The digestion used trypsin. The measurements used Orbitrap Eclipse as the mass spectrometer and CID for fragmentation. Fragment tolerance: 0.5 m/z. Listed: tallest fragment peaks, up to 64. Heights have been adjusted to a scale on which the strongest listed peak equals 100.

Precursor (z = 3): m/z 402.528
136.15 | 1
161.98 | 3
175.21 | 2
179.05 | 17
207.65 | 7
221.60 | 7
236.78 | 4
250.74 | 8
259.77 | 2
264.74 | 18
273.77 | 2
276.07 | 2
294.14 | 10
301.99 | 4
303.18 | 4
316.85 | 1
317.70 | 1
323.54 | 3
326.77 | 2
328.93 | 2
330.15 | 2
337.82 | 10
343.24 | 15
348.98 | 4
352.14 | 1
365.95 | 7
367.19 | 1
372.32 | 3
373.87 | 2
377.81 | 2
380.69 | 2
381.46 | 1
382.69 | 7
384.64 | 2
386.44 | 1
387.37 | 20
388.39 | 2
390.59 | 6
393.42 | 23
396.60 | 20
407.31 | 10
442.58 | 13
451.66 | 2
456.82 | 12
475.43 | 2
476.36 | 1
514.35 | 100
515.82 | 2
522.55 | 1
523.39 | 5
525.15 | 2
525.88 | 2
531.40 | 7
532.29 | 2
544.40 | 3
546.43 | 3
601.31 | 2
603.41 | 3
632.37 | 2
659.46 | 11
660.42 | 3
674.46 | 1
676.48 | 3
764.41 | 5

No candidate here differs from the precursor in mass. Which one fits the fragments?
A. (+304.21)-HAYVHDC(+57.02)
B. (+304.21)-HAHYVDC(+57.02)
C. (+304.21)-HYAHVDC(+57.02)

C = (+304.21)-HYAHVDC(+57.02). Matched b and y ions by option: 10 for A, 10 for B and 13 for C.

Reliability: 99%
Peak identities:
y1	179.05
y2	294.14
y3	393.42
y5	601.31
y6	764.41
b1	442.58
b3	676.48
b4²⁺	407.31
b5²⁺	456.82
b6²⁺	514.35
b6³⁺	343.24
parent-H2O³⁺	396.60